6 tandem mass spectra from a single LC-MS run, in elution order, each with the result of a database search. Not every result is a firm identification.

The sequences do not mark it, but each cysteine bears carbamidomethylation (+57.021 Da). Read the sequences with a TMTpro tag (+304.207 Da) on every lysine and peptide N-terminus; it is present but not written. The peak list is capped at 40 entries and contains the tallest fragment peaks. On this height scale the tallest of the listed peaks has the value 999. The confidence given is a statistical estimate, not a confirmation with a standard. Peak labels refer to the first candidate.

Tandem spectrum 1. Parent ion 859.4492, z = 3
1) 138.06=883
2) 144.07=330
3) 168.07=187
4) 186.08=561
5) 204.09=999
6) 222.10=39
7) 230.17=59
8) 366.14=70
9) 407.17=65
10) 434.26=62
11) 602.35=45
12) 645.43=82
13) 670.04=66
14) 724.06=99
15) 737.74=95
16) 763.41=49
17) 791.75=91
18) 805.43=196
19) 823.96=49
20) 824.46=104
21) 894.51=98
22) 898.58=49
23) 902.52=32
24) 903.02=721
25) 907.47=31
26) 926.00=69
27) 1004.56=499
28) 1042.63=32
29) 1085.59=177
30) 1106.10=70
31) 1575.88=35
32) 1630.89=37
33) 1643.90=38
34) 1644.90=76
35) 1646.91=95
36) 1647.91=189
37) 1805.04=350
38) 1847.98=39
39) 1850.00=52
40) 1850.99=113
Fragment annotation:
- y3, 645.43
- y5, 898.58
- y7, 1042.63
- b1, 434.26
- b4, 763.41
- b6, 907.47
- HexNAc fragment oxonium, 138.06
- HexNAc fragment oxonium, 144.07
- HexNAc-2H2O oxonium, 168.07
- HexNAc-H2O oxonium, 186.08
- HexNAc oxonium, 204.09
- HexHexNAc oxonium, 366.14
- Y0^3, 602.35
- Y1^3, 670.04
- Y0^2, 903.02
- Y1^2, 1004.56
- Y0, 1805.04
Putative peptide: ESLEGSPRPPK, carrying O-linked sugar of composition HexNAc3Hex1 (+771.291 Da) at an undetermined site
Certainty: fairly confident, 90%

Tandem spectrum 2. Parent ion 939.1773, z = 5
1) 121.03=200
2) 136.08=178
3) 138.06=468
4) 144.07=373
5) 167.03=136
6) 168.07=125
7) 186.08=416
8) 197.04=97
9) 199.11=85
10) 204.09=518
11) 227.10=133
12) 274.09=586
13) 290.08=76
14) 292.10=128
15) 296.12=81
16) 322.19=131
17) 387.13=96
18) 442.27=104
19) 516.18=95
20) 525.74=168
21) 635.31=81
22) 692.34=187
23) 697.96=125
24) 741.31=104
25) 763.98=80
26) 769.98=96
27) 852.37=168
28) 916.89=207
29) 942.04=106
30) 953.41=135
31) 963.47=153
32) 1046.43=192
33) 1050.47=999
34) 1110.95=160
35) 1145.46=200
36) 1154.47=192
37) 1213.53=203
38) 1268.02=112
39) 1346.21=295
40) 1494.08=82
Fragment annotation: no assignments
Putative peptide: unidentified

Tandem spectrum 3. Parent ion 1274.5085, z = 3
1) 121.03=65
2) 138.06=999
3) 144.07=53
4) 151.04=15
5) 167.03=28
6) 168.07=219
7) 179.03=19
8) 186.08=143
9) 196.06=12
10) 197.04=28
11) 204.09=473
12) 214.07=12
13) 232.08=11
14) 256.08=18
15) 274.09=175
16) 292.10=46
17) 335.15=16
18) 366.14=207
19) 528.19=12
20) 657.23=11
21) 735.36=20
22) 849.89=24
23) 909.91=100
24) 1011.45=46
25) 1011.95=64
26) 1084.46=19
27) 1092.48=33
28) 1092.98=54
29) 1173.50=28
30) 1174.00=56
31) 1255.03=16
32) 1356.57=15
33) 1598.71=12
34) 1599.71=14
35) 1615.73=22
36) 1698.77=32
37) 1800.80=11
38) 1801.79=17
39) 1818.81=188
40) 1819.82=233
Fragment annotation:
- y2, 335.15
- b3, 735.36
- HexNAc fragment oxonium, 138.06
- HexNAc fragment oxonium, 144.07
- HexNAc-2H2O oxonium, 168.07
- HexNAc-H2O oxonium, 186.08
- HexNAc oxonium, 204.09
- NeuAc-H2O oxonium, 274.09
- NeuAc oxonium, 292.10
- HexHexNAc oxonium, 366.14
- Hex2HexNAc oxonium, 528.19
- HexHexNAcNeuAc oxonium, 657.23
- Y1^2, 909.91
- Y2^2, 1011.45
- Y3^2, 1092.48
- Y4^2, 1173.50
- Y0, 1615.73
- Y1, 1818.81
- Y2^2 isotope, 1011.95
- Y3^2 isotope, 1092.98
- Y4^2 isotope, 1174.00
- Y1 isotope, 1819.82
Putative peptide: EWDN[Glycan:HexNAc4Hex5NeuAc2]TTTECR at M+1
Certainty: fairly confident, 90%
Modified residues: an N-glycan of composition HexNAc4Hex5NeuAc2 on N4; Backbone bonds with an ion: 2 of 9

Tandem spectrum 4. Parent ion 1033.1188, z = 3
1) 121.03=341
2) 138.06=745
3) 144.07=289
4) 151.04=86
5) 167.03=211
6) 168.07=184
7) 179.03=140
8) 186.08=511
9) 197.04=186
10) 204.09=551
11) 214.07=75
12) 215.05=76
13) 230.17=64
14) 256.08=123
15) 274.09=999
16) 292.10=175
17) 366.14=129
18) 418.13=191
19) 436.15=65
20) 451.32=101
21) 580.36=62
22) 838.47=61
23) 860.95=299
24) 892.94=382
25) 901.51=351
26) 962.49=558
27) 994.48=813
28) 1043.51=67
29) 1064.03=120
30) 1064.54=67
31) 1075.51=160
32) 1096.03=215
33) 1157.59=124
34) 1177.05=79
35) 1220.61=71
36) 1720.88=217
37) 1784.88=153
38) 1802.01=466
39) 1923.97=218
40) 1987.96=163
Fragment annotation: no assignments
Putative peptide: unknown

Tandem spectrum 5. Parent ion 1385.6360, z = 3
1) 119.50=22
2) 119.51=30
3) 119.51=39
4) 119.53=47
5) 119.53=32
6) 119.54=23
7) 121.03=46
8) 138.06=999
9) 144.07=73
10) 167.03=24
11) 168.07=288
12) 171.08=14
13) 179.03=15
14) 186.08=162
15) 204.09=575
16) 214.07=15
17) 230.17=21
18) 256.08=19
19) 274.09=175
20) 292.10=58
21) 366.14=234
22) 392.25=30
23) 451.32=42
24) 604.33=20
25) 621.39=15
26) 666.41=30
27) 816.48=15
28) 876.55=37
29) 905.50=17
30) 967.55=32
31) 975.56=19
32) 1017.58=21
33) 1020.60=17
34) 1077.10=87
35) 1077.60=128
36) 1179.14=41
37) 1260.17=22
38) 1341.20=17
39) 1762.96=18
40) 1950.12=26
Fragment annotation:
- y1, 451.32
- y3, 666.41
- y5, 876.55
- y7, 1020.60
- b1, 392.25
- b3, 604.33
- b5, 816.48
- HexNAc fragment oxonium, 138.06
- HexNAc fragment oxonium, 144.07
- HexNAc-2H2O oxonium, 168.07
- HexNAc-H2O oxonium, 186.08
- HexNAc oxonium, 204.09
- NeuAc-H2O oxonium, 274.09
- NeuAc oxonium, 292.10
- HexHexNAc oxonium, 366.14
- Y0^2, 975.56
- Y1^2, 1077.10
- Y0, 1950.12
- Y1^2 isotope, 1077.60
Putative peptide: SPDVIN[Glycan:HexNAc4Hex5NeuAc2]GSPISQK
Certainty: fairly confident, 90%
Modified residues: an N-glycan of composition HexNAc4Hex5NeuAc2 on N6; Backbone bonds with an ion: 7 of 12

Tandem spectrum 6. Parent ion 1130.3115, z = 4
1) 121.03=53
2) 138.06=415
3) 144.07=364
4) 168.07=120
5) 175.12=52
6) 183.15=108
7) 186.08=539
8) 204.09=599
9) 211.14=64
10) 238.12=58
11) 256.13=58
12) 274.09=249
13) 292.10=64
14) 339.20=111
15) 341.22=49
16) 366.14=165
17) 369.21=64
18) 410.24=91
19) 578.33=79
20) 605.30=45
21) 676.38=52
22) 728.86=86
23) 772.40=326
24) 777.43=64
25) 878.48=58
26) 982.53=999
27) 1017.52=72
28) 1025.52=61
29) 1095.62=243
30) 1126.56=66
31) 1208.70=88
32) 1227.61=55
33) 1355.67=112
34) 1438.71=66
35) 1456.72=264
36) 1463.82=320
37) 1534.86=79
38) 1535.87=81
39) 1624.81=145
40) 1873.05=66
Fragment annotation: no assignments
Putative peptide: unassigned

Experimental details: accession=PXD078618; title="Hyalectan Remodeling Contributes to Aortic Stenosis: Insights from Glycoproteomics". The sample was sourced from Homo sapiens. The sample: material: aortic valve leaflet; extract: guanidine HCl extract, glycopeptide enriched (HILIC-Z); multiplexed groups: control valve, noncalcified and calcified regions of diseased valve, pooled reference. Digestion of the proteins employed trypsin. Fragmentation was carried out by HCD, with Orbitrap Ascend as the instrument.